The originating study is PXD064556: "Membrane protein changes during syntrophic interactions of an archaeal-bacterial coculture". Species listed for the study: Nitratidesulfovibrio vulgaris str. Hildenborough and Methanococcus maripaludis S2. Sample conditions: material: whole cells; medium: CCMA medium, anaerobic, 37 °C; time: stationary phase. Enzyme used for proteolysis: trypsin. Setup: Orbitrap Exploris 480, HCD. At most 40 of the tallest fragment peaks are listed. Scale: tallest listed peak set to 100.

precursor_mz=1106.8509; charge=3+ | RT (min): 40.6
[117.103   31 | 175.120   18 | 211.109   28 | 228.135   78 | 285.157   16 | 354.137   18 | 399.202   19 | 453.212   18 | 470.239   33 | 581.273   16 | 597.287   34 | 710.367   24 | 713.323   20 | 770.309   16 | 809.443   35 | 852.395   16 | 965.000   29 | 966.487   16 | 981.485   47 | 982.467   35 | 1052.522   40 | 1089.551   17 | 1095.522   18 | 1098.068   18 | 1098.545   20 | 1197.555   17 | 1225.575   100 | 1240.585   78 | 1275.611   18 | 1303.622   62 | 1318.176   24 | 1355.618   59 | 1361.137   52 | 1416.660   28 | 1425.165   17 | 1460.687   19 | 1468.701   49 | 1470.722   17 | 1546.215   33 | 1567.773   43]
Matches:
1) VQGNAQDGVGNTMDGGHIVIDGMAGDVLGYAMR (0.99)
Modifications: none
Elemental formula: C137H220N42O48S3
Theoretical neutral mass: 3317.5227 Da
Precursor error: +2.5 ppm
Intensity explained: 81%
Bond coverage: 18 of 32
Source protein: Glutamate synthase alpha subunit C-terminal domain-containing protein (DVU_1821, Q72B18)
Species: Nitratidesulfovibrio vulgaris
Fragment matches:
- 175.120: y1
- 211.109: b2-NH3
- 228.135: b2
- 285.157: b3
- 399.202: b4
- 453.212: b5-NH3
- 470.239: b5
- 581.273: b6-NH3
- 597.287: y5
- 710.367: y6
- 713.323: b7
- 809.443: y7
- 852.395: b9-NH3
- 966.487: y19++
- 981.485: y9
- 982.467: b20++
- 1052.522: y10
- 1225.575: y24++
- 1240.585: y12
- 1303.622: y26++
- 1355.618: y13
- 1361.137: y27++
- 1416.660: y28-NH3++
- 1425.165: y28++
- 1460.687: y29++
- 1468.701: y14
- 1546.215: y31++
- 1567.773: y15